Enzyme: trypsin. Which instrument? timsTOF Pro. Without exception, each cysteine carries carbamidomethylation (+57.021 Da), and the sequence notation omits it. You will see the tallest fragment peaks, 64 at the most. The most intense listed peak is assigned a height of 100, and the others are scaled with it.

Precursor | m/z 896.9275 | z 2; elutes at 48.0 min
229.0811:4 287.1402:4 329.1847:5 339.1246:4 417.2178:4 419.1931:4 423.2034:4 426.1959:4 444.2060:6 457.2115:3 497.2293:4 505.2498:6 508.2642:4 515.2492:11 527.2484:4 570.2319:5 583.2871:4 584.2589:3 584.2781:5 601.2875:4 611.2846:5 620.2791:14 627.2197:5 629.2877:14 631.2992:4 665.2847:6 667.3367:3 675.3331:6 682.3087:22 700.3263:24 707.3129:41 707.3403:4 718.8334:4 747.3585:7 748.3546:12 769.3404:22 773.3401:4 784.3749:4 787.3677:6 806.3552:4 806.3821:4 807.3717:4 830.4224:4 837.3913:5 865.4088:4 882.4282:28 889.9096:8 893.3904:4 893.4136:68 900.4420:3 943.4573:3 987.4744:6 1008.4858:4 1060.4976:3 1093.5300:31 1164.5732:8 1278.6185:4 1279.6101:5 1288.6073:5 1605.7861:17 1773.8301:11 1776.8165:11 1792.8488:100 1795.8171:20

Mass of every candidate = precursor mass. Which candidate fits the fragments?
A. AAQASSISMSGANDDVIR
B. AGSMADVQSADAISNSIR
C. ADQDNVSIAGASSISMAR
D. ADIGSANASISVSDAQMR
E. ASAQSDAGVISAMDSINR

ADIGSANASISVSDAQMR (D). Matched b and y ions by option: 0 for A, 0 for B, 0 for C, 19 for D and 5 for E.

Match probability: 99%
Labelled peaks: 329.1847 = IGSA internal | 426.1959 = b5-18 | 444.2060 = b5 | 497.2293 = b6-18 | 505.2498 = y4 | 515.2492 = b6 | 611.2846 = b7-18 | 620.2791 = y5 | 629.2877 = b7 | 631.2992 = y12-17^2 | 675.3331 = y13^2 | 682.3087 = b8-18 | 700.3263 = b8 | 707.3129 = y6 | 718.8334 = y14^2 | 747.3585 = y15^2 | 769.3404 = b9-18 | 787.3677 = b9 | 806.3821 = y7 | 882.4282 = b10-18 | 893.4136 = y8 | 900.4420 = b10 | 987.4744 = b11 | 1093.5300 = y10 | 1164.5732 = y11 | 1278.6185 = y12 | 1288.6073 = b14 | 1792.8488 = precursor